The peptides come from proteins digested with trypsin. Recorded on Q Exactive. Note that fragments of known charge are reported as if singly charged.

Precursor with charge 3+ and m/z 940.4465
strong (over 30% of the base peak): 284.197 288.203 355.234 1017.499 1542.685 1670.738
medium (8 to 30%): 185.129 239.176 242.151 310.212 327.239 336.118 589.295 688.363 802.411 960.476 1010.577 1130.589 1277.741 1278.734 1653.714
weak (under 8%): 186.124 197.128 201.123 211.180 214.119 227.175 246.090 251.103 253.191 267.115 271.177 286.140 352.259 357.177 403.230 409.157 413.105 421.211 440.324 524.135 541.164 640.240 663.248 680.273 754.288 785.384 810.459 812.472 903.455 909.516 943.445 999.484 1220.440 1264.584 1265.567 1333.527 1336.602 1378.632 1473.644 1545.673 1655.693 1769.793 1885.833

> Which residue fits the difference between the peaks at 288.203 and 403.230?
The spacing comes out at 115.027. That corresponds to aspartate (D), residue mass 115.027.

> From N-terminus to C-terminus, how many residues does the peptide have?
27 residues long.

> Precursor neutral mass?
In daltons, 2818.318, from (m/z − 1.00728) × 3.

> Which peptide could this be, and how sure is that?
GLLALGDYMNVQCHACIGGTNVGEDIR (very strong, 99%)

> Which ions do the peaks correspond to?
int(LA) at 185.129, int(NV-CO) at 186.124, int(NV) at 214.119, int(LL) at 227.175, int(ALG) at 242.151, int(MN) at 246.090, y2-NH3 at 271.177, b3 at 284.197, int(LGD) at 286.140, y2 at 288.203, a4 at 327.239, int(GDY) at 336.118, b4 at 355.234, int(ALGD) at 357.177, y3 at 403.230, int(YMN) at 409.157, y5 at 589.295, y6 at 688.363, y7-NH3 at 785.384, y7 at 802.411, y8 at 903.455, y18++ at 943.445, y9 at 960.476, y10-H2O at 999.484, y10 at 1017.499, y11 at 1130.589

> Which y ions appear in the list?
y2, y3, y5, y6, y7, y8, y9, y10, y11 and y18.

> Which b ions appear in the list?
b3 and b4.

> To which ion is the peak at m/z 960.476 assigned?
m/z 960.476 corresponds to y9, i.e. the last 9 residues (GTNVGEDIR), charge 1+.

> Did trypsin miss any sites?
No missed sites.